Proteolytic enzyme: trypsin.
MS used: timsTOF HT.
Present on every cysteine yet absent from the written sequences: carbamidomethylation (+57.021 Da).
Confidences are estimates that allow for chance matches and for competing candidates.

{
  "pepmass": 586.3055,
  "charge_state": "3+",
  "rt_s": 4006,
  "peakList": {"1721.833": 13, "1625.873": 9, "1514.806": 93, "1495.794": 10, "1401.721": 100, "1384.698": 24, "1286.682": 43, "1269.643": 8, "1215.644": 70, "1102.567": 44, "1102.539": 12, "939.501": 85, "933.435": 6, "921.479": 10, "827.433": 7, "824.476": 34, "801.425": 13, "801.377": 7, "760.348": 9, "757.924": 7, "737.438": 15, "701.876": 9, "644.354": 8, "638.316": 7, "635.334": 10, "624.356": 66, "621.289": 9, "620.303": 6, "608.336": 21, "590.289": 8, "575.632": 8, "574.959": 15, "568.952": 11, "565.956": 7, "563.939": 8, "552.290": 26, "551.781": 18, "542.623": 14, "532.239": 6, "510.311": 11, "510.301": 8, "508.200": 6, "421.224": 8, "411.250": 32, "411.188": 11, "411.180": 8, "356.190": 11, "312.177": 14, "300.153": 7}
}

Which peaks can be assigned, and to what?
312.18 [y2], 411.25 [y3], 510.31 [y4], 624.36 [y5], 737.44 [y6], 824.48 [y7], 939.50 [y8], 1102.57 [y9], 551.78 [y9++], 1215.64 [y10], 608.34 [y10++], 1286.68 [y11], 1401.72 [y12], 1514.81 [y13], 356.19 [b3], 933.44 [b8], 921.48 [y8-H2O], 1269.64 [y11-NH3], 635.33 [y11-NH3++], 1384.70 [y12-NH3], 638.32 [b6-NH3], 801.38 [b7-NH3], 300.15 [int(LN(deam)A)]

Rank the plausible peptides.
NQLN(deam)ALYDSLNVVHR
Assignment confidence: good
Alternatives: NQ(deam)LNALYDSLNVVHR (speculative); N(deam)QLNALYDSLNVVHR (speculative)

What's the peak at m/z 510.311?
The annotation at m/z 510.311 is y4, which stands for the last 4 residues (VVHR), charge 1+.